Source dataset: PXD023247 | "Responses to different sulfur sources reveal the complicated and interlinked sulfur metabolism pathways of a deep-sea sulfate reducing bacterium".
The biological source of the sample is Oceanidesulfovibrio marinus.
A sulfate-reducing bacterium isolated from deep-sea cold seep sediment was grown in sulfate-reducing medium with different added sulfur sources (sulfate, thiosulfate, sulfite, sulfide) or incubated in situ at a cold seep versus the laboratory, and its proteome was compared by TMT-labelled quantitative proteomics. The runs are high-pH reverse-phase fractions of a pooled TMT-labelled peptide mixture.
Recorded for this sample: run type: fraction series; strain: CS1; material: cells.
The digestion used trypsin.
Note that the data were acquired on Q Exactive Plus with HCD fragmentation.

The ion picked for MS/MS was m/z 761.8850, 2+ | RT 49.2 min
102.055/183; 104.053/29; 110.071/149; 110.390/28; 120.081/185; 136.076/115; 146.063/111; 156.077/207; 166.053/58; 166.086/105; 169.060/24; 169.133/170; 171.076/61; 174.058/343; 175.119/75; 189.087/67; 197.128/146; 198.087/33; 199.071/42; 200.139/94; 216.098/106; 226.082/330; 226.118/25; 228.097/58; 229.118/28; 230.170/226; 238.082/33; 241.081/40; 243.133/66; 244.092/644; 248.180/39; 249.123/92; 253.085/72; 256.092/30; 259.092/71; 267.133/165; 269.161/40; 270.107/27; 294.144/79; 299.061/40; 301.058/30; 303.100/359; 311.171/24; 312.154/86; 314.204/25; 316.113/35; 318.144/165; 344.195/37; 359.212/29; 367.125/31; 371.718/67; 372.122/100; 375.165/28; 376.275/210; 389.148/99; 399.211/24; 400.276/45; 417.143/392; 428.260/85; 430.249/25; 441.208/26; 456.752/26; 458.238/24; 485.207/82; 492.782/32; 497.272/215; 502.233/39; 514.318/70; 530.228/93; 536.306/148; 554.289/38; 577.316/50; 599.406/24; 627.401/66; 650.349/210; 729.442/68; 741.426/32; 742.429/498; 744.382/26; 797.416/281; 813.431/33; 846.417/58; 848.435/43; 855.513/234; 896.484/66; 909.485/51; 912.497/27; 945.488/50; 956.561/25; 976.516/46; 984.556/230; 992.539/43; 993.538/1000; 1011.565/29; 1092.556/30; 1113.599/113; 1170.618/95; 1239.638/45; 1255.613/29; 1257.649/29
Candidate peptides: {"[Acetyl]-MENIPVFNC[Carbamidomethyl]K[TMT6plex]": "99%"}
Elemental formula: C64[13C]4H108N15[15N]O19S2 | Calculated mass: 1521.7523 Da | Precursor error: +2.1 ppm | Share of listed intensity explained: 40% | Cleavages seen: 9 of 9 | Source protein: Glutamine synthetase (DQK91_03950, A0A6P1ZJN8) | Position in protein: 1-10 | Taxon: Oceanidesulfovibrio marinus | Residues the ladder does not order: none
Fragment annotation:
102.055: E immonium
104.053: M immonium
120.081: F immonium
146.063: a1
174.058: b1
230.170: tag ion
303.100: b2
344.195: int PVF
376.275: y1
389.148: a3
417.143: b3
458.238: int PVFN
497.272: y6^2+
502.233: a4
530.228: b4
536.306: y2
650.349: y3
797.416: y4
896.484: y5
976.516: y6-17
993.538: y6